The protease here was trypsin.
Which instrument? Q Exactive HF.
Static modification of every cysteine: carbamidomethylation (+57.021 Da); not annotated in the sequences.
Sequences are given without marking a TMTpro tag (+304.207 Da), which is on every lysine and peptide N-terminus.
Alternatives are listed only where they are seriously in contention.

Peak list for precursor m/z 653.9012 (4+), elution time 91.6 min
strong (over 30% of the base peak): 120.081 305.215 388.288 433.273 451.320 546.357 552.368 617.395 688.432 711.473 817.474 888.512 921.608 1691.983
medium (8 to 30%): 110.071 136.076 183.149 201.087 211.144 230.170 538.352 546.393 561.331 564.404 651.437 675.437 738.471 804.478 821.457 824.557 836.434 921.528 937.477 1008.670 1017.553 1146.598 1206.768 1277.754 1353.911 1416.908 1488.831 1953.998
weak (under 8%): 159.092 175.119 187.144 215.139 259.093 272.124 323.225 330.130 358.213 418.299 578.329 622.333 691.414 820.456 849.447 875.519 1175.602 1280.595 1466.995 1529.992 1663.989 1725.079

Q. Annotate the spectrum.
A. {"451.320": "y1", "564.404": "y2", "711.473": "y3", "824.557": "y4", "921.608": "y5", "1353.911": "y6", "1466.995": "y7", "1725.079": "y9", "433.273": "b1", "546.357": "b2", "617.395": "b3", "688.432": "b4", "817.474": "b5", "888.512": "b6", "1017.553": "b7", "1146.598": "b8", "1691.983": "b10", "546.393": "y2-H2O", "1663.989": "a10", "183.149": "int. PL-CO", "201.087": "int. AE", "211.144": "int. PL", "259.093": "int. EE", "272.124": "int. AAE", "330.130": "int. EAE", "358.213": "int. PLF", "675.437": "int. ELK", "804.478": "int. EELK", "120.081": "immonium F", "305.215": "whole tag"}

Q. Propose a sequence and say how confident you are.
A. QLAAEAEELKPLFLK
Estimated probability: 99%

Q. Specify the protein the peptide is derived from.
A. Sterol O-acyltransferase 1 (Soat1, O70536), residues 48 to 62.

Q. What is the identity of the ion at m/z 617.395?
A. That's b3 at m/z 617.395, in other words the first 3 residues (QLA), charge 1+.